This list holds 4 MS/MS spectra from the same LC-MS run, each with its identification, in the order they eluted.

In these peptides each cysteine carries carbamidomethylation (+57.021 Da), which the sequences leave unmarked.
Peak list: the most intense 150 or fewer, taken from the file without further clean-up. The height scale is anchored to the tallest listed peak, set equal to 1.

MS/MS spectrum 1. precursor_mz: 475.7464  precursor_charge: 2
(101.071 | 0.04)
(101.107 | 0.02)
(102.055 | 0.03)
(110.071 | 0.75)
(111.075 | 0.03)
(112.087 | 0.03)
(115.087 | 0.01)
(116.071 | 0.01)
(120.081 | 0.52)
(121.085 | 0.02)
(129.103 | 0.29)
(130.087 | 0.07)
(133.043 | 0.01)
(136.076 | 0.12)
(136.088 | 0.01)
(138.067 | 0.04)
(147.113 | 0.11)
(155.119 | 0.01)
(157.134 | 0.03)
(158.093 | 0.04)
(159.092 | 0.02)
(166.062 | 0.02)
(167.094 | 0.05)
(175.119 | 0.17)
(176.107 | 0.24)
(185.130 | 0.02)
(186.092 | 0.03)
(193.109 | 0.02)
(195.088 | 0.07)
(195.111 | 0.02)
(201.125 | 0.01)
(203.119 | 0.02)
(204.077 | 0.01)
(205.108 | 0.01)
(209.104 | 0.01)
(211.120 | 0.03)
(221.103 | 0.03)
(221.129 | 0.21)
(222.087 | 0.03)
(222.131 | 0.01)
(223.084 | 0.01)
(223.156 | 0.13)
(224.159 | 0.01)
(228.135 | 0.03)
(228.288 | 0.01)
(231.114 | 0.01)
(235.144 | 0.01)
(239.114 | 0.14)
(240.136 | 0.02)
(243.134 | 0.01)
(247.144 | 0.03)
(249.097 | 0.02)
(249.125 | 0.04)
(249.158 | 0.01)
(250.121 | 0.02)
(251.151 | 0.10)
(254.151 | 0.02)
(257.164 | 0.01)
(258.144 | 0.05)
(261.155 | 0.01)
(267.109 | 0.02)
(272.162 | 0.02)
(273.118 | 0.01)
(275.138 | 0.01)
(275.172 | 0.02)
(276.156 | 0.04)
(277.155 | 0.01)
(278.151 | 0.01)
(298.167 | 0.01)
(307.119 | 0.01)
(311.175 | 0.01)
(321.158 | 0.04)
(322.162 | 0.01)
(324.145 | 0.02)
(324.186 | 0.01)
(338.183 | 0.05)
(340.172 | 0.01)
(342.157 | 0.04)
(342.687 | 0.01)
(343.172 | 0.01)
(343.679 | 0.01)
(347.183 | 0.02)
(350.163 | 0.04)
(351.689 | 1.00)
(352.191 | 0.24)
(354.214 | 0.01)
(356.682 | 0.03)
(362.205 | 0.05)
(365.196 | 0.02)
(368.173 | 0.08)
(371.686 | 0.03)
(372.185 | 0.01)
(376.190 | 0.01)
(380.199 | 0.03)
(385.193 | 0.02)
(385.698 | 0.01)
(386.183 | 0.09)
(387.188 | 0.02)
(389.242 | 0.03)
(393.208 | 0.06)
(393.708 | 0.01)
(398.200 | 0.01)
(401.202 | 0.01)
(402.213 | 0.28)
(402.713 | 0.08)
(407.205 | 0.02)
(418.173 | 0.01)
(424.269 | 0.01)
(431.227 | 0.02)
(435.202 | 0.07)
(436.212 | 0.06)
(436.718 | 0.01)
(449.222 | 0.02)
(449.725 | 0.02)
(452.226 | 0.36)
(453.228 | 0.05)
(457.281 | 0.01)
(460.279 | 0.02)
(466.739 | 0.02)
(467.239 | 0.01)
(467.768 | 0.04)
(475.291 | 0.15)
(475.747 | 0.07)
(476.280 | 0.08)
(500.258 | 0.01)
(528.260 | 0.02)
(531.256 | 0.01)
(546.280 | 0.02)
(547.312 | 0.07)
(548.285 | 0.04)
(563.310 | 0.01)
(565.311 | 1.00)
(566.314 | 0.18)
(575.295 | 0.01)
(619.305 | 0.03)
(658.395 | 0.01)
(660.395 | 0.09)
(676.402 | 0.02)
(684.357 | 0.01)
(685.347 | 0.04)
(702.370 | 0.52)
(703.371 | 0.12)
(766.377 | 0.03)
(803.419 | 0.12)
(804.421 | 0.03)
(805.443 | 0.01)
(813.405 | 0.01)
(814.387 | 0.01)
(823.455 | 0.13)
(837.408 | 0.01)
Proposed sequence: FTHLNYR [very high, 99%]
Fragment assignments: 565.31 y_4, 351.69 y_5²⁺, 110.07 imm. H, 702.37 y_5, 120.08 imm. F, 452.23 y_3, 402.21 y_6²⁺, 352.19 y_5²⁺+i, 221.13 a_2, 566.31 y_4+i, 175.12 y_1, 239.11 int. TH, 223.16 int. HL-CO, 803.42 y_6, 136.08 imm. Y, 703.37 y_5+i, 251.15 int. HL, 386.18 b_3, 402.71 y_6²⁺+i, 368.17 b_3-H2O, 435.20 y_3-NH3, 475.75 parent²⁺, 393.21 y_6-H2O²⁺, 338.18 y_2, 453.23 y_3+i, 685.35 y_5-NH3, 249.13 b_2, 548.29 y_4-NH3, 158.09 y_1-NH3, 321.16 y_2-NH3, 221.10 int. TH-H2O, 804.42 y_6+i, 112.09 imm. R-NH3, 111.08 imm. H+i, 228.14 int. LN, 211.12 int. TH-CO, 528.26 int. HLNY, 121.09 imm. F+i, 365.20 int. HLN, 387.19 b_3+i, 466.74 parent-H2O²⁺, 231.11 b_2-H2O, 343.17 y_5-NH3²⁺, 222.13 a_2+i, 393.71 y_6-H2O²⁺+i, 224.16 int. HL-CO+i, 467.24 parent-H2O²⁺+i, 322.16 y_2-NH3+i
Another precursor seems to contribute: KYISALEK/2 at m/z 476.28, with 147.11 y_1, 276.16 y_2, 389.24 y_3, 460.28 y_4, 547.31 y_5, 660.40 y_6, 676.40 b_6, 805.44 b_7, 823.46 y_7

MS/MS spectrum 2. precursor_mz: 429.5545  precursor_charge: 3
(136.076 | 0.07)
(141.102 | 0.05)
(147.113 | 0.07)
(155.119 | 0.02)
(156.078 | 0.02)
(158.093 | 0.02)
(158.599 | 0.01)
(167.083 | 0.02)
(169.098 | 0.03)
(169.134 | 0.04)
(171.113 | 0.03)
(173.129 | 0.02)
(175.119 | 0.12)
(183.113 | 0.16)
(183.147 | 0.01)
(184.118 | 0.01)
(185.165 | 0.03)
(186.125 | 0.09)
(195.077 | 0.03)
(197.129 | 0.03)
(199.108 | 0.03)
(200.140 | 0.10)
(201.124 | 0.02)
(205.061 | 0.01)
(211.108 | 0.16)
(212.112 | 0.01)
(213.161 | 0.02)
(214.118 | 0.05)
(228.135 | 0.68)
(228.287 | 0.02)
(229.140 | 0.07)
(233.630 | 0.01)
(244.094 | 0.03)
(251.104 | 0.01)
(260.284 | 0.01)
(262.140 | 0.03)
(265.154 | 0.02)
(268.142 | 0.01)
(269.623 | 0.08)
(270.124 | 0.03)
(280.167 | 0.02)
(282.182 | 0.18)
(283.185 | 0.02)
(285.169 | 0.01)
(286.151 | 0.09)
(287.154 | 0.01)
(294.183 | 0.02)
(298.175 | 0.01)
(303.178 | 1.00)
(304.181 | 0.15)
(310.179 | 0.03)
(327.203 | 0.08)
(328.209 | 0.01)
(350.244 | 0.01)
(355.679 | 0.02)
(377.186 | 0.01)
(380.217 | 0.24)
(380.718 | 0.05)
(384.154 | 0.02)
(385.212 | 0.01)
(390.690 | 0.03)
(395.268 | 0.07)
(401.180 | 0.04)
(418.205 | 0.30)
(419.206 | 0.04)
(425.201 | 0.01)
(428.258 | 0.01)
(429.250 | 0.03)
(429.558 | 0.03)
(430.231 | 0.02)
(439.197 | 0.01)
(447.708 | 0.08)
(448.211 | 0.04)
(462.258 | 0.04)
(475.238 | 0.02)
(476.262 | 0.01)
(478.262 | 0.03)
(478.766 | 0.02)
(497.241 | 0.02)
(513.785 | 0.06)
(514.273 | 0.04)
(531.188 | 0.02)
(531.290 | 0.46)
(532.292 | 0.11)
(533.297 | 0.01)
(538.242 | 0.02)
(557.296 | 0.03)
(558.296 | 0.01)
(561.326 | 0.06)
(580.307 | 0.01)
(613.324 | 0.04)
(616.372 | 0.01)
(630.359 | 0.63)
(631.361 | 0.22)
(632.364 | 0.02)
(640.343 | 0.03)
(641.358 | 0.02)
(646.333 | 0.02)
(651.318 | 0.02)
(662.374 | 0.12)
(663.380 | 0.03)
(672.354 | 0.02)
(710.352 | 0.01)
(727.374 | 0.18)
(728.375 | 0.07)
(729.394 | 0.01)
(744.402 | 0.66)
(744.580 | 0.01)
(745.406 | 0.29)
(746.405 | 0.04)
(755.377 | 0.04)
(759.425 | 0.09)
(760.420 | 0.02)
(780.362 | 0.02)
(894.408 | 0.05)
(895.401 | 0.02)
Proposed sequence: HREDLENVFK [high, 90%]
Fragment assignments: 447.71 b_7²⁺, 269.62 b_4²⁺, 147.11 y_1, 894.41 b_7, 448.21 b_7²⁺+i, 197.13 y_3²⁺, 429.56 parent³⁺, 390.69 b_6²⁺, 270.12 b_4²⁺+i, 294.18 y_2, 780.36 b_6, 497.24 b_8²⁺, 651.32 b_5, 538.24 b_4, 439.20 b_7-NH3²⁺
Another precursor seems to contribute: VPTVSIDK/2 at m/z 429.75, with 262.14 y_2, 298.18 b_3, 462.26 y_4, 561.33 y_5, 662.37 y_6, 759.43 y_7

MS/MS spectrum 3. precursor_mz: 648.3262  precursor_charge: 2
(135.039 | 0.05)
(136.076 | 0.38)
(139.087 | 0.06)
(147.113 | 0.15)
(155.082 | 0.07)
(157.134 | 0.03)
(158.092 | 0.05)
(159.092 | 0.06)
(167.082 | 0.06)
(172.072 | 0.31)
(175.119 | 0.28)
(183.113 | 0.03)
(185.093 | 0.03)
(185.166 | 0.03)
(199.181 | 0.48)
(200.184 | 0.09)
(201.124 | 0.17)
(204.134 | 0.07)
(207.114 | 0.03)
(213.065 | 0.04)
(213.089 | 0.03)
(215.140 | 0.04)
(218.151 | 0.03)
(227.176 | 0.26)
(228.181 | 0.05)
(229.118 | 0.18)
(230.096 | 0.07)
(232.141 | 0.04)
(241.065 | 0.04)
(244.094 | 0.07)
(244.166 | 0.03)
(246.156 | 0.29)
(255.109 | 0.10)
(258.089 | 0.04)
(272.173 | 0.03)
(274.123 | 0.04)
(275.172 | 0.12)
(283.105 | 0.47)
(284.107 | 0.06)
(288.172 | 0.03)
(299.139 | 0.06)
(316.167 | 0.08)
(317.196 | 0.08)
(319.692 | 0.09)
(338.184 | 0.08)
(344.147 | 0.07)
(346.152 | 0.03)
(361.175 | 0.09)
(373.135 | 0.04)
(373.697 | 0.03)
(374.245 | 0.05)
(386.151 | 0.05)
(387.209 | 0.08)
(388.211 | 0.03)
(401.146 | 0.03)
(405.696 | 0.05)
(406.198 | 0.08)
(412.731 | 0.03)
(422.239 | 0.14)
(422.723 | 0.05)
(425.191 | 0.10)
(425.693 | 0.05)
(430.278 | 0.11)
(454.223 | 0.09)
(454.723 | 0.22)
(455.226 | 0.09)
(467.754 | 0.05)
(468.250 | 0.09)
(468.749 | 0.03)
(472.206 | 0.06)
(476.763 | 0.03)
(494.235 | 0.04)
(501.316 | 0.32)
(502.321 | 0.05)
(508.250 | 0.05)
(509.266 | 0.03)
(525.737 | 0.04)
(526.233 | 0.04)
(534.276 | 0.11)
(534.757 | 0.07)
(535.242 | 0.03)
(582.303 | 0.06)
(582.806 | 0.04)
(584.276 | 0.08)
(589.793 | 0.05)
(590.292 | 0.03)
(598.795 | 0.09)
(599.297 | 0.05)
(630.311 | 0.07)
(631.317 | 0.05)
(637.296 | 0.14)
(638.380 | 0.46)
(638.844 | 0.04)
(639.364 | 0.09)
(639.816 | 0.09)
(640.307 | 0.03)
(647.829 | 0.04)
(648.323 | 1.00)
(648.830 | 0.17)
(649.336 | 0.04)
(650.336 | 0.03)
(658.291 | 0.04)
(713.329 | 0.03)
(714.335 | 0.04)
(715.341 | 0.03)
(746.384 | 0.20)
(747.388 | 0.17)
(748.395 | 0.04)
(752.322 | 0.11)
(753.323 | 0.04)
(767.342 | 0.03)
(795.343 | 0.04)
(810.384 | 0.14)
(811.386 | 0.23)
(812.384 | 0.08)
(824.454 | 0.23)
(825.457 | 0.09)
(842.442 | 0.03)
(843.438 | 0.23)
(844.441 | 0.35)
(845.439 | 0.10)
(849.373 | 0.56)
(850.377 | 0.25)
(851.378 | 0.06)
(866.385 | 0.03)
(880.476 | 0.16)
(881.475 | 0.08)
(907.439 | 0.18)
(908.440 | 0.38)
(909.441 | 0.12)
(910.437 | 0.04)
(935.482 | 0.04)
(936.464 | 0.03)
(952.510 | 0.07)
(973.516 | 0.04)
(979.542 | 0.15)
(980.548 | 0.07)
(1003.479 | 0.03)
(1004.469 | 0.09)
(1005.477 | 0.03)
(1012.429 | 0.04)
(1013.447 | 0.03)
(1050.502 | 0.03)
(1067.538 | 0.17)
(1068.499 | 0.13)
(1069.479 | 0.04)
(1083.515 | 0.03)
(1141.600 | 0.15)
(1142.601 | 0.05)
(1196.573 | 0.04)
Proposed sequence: VEDQWHALAAR [very high, 99%]
Fragment assignments: 638.38 y_6, 501.32 y_5, 246.16 y_2, 175.12 y_1, 824.45 y_7, 229.12 b_2, 201.12 a_2, 1067.54 y_9, 534.28 y_9²⁺, 430.28 y_4, 639.82 parent-NH3²⁺, 825.46 y_7+i, 319.69 y_6²⁺, 468.25 y_8-NH3²⁺, 598.80 y_10²⁺, 317.20 y_3, 952.51 y_8, 344.15 b_3, 472.21 b_4, 159.09 imm. W, 589.79 y_10-H2O²⁺, 599.30 y_10²⁺+i, 502.32 y_5+i, 158.09 y_1-NH3, 1196.57 y_10, 935.48 y_8-NH3, 373.14 int. EDQ, 795.34 b_6, 658.29 b_5, 476.76 y_8²⁺, 1050.50 b_9, 412.73 y_7²⁺, 590.29 y_10-H2O²⁺+i, 468.75 y_8-NH3²⁺+i, 866.39 b_7
Another precursor seems to contribute: IICPPGM[+15.9949]AYGAK/2 at m/z 647.32, with 147.11 y_1, 218.15 y_2, 227.18 b_2, 275.17 y_3, 387.21 b_3, 713.33 y_7, 810.38 y_8, 907.44 y_9

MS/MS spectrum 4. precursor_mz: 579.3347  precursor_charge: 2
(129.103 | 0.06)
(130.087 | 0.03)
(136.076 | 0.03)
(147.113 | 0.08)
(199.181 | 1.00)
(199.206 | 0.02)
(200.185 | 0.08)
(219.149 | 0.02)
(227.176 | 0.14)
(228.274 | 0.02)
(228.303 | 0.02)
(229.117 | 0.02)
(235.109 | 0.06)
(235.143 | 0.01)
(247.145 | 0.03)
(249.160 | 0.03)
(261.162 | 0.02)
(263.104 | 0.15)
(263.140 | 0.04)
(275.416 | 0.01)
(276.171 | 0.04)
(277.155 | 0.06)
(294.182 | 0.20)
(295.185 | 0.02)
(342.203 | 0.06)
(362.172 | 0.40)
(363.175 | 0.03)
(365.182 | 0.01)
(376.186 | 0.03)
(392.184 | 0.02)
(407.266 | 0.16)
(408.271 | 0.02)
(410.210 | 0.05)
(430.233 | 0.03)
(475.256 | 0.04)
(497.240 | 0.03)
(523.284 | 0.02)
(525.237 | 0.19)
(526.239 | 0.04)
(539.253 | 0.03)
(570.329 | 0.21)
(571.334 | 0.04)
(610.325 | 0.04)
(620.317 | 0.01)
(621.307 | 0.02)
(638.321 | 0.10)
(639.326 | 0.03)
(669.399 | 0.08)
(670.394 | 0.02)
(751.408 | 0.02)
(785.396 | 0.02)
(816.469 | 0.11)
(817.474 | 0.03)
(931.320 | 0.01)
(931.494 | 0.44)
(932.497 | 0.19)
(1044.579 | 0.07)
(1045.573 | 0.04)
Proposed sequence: LIDFVYLFK [very high, 99%]
Fragment assignments: 199.18 a_2, 931.49 y_7, 362.17 int. DFV, 570.33 y_4, 294.18 y_2, 932.50 y_7+i, 525.24 int. DFVY, 407.27 y_3, 263.10 int. DF, 227.18 b_2, 816.47 y_6, 669.40 y_5, 200.19 a_2+i, 147.11 y_1, 1044.58 y_8, 129.10 y_1-H2O, 277.16 y_2-NH3, 342.20 b_3, 235.11 int. DF-CO, 410.21 int. FVY, 263.14 int. VY, 276.17 y_2-H2O, 475.26 int. IDFV, 571.33 y_4+i, 526.24 int. DFVY+i, 1045.57 y_8+i, 376.19 int. IDF, 130.09 y_1-NH3, 817.47 y_6+i, 136.08 imm. Y, 247.15 int. FV, 363.18 int. DFV+i, 229.12 int. ID, 261.16 int. LF, 408.27 y_3+i, 295.19 y_2+i, 751.41 b_6, 219.15 int. FV-CO, 235.14 int. VY-CO

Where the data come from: Species: Bombyx mori. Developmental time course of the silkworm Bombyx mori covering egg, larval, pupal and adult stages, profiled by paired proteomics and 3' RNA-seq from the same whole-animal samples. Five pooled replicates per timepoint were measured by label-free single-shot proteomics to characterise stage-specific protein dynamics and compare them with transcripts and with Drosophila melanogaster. The proteins underwent trypsin digestion. Spectra from Orbitrap Exploris 480, fragmentation method HCD.